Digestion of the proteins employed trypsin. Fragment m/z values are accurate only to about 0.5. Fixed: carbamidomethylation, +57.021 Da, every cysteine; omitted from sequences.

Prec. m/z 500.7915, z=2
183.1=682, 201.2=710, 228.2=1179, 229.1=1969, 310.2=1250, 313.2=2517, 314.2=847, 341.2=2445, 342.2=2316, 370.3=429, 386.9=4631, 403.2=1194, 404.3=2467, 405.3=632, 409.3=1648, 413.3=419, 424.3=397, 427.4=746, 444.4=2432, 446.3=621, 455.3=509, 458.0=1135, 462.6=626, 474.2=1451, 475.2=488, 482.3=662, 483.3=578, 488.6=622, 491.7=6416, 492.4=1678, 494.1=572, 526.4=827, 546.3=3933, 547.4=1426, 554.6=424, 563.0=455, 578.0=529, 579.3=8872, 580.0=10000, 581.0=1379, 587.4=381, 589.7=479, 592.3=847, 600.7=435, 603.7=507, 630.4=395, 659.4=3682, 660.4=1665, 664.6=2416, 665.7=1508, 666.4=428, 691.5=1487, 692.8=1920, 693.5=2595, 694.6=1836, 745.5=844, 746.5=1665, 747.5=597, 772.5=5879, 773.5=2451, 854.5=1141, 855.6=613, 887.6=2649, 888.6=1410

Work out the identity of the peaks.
[(310.2, "y(2) +YK"), (409.3, "y(3) +V"), (546.3, "y(4) +H"), (659.4, "y(5) +I"), (772.5, "y(6) +L"), (386.9, "y(6)++"), (887.6, "y(7) +D"), (444.4, "y(7)++"), (229.1, "b(2) +ID"), (342.2, "b(3) +L"), (455.3, "b(4) +I"), (592.3, "b(5) +H"), (691.5, "b(6) +V"), (854.5, "b(7) +Y"), (201.2, "a(2)"), (427.4, "a(4)"), (491.7, "p-H2O++"), (547.4, "y(4) M+1"), (660.4, "y(5) M+1"), (773.5, "y(6) M+1"), (855.6, "b(7) M+1"), (888.6, "y(7) M+1")]

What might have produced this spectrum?
IDLIHVYK, confident

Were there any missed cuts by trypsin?
The peptide contains none.

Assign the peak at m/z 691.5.
The signal at m/z 691.5 corresponds to b(6), namely the first 6 residues (IDLIHV), charge 1+.

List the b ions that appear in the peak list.
b2, b3, b4, b5, b6 and b7.

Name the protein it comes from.
Uncharacterized protein (CHLRE_02g143367v5, A0A2K3E4J9), residues 99 to 106.